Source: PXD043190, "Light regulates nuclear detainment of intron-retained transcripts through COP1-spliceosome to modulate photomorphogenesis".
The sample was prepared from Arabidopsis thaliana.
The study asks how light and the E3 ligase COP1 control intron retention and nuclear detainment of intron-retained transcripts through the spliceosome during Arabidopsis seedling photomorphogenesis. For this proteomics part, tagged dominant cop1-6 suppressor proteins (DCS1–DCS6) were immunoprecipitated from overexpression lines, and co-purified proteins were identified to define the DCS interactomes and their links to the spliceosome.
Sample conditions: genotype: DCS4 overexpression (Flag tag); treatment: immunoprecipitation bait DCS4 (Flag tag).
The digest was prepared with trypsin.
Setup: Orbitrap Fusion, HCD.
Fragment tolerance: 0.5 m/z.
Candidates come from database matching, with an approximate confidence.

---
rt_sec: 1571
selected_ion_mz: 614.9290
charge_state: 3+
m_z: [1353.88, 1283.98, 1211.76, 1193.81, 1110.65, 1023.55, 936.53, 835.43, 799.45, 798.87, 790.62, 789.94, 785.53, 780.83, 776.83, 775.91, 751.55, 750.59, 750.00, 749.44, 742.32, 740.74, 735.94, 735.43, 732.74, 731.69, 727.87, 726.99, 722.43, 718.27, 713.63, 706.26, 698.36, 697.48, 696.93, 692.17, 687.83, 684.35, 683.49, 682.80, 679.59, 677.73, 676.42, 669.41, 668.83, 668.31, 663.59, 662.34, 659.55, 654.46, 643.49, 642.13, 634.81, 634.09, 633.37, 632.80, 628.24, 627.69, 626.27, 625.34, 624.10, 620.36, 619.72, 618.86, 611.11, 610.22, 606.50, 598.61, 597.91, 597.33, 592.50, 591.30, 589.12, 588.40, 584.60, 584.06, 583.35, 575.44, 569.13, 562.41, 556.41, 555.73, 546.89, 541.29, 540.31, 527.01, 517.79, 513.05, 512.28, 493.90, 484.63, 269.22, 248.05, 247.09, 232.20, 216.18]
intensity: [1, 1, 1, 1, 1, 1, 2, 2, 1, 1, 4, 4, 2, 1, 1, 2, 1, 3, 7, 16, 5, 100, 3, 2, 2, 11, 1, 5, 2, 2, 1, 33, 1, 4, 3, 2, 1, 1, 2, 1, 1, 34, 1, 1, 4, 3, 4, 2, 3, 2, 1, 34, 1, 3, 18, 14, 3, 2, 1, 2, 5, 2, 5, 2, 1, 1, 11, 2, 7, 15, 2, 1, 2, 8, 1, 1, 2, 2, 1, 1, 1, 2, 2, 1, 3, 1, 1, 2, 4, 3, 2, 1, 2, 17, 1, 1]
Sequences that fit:
1) DDDGHGTHTSSTAAGSVVE (high)
Theoretical neutral mass: 1841.7664 Da
Precursor mass error: -0.7 ppm
Explained intensity: 61%
Backbone bonds with an ion: 9 of 18
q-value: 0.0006
Measured neutral mass: 1841.765 Da
Peptide ends: one end was not made by the enzyme
Order taken from the database: D1-H5, T7-H8, T9-S11, S16-V17, V18-E19
Fragment annotation:
b16-H2O^2+ or y16-H2O^2+: 740.74
b14^2+: 677.73
b13^2+: 642.13
b15^2+: 706.26
y2: 247.09
b16^2+ or y16^2+: 749.44
b6: 597.33
b13-H2O^2+: 632.80
b12^2+: 606.50
y13^2+: 624.10
b17-H2O^2+: 789.94
b15-H2O^2+: 696.93
b5: 540.31
b11^2+: 555.73
b8: 835.43
b11-H2O^2+: 546.89
b5 M+1: 541.29